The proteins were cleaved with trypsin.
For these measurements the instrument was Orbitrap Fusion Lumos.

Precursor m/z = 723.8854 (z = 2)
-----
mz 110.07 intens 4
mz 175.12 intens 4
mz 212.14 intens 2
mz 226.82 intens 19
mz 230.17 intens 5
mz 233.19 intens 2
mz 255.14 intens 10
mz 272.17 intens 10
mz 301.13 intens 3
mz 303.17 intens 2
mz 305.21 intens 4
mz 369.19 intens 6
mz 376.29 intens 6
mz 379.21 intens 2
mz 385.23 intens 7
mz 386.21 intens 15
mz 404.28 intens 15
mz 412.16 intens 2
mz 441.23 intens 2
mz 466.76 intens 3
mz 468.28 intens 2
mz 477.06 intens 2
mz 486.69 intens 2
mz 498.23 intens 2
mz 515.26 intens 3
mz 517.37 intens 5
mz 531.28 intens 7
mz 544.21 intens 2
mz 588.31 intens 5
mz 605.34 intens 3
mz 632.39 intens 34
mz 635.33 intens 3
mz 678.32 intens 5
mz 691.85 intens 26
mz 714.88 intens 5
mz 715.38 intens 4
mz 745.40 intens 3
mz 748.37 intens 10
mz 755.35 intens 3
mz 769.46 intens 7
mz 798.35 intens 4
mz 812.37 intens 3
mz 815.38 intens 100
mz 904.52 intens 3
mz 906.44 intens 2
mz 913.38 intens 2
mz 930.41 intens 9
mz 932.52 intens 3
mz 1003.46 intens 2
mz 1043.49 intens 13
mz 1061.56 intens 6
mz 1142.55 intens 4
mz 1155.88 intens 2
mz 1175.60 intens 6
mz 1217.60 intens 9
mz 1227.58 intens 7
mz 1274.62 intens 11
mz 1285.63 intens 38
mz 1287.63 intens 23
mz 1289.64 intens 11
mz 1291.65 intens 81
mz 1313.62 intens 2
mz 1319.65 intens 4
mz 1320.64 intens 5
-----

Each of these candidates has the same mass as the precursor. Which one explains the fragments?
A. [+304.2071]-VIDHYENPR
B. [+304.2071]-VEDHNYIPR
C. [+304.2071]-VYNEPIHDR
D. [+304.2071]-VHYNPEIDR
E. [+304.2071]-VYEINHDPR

Which one? A, [+304.2071]-VIDHYENPR.

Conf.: very strong
Explained peaks: 175.12 (y1) | 272.17 (y2) | 386.21 (y3) | 515.26 (y4) | 678.32 (y5) | 815.38 (y6) | 930.41 (y7) | 1043.49 (y8) | 404.28 (b1) | 517.37 (b2) | 632.39 (b3) | 769.46 (b4) | 385.23 (b4^2) | 932.52 (b5) | 466.76 (b5^2) | 1061.56 (b6) | 531.28 (b6^2) | 1175.60 (b7) | 588.31 (b7^2) | 255.14 (y2-NH3) | 369.19 (y3-NH3) | 498.23 (y4-NH3) | 798.35 (y6-NH3) | 913.38 (y7-NH3) | 376.29 (a1) | 904.52 (a5) | 714.88 (prec-H2O^2) | 715.38 (prec-NH3^2) | 301.13 (internal HY) | 544.21 (internal HYEN) | 110.07 (immonium H) | 305.21 (whole tag)